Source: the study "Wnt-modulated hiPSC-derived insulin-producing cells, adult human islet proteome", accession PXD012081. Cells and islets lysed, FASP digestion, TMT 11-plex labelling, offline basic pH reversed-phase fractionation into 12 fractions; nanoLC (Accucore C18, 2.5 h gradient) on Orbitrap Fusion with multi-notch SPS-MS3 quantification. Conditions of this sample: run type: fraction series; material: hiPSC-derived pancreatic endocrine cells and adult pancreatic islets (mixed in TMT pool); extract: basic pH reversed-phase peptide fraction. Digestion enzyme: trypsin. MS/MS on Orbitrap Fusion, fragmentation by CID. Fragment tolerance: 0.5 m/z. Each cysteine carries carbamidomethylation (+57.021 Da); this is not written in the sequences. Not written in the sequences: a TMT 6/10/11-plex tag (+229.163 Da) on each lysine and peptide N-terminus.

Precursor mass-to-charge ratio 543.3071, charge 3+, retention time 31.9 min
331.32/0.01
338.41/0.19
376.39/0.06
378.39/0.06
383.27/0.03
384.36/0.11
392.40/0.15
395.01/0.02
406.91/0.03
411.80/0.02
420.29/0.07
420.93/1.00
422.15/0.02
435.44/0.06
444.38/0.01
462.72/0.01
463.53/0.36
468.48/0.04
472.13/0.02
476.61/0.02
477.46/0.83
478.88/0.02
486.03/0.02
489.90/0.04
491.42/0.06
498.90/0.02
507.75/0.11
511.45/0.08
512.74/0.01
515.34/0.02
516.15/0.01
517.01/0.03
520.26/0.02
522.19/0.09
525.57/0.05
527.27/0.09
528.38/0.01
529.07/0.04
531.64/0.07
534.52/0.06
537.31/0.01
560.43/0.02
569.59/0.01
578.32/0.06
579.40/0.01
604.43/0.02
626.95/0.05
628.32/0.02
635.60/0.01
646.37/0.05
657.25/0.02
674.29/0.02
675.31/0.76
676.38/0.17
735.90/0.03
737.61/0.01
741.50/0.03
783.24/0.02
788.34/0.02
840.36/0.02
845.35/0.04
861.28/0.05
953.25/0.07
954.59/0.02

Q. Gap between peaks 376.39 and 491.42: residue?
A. Subtraction gives 115.03, which matches the residue mass of aspartate (D) (115.03).

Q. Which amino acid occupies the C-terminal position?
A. Lysine (K)

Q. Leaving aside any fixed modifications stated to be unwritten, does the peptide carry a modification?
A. No, none.

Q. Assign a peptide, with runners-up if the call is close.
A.
1) EISSHGLPSDK (0.99)

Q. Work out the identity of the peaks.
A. 338.41: y4^2 | 376.39: y1 | 392.40: b5^2 | 420.93: b6^2 | 477.46: b7^2 | 491.42: y2 | 578.32: y3 | 579.40: y3 isotope | 646.37: b4 | 675.31: y4 | 676.38: y4 isotope | 840.36: b6 | 845.35: y6

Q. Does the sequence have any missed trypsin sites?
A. None.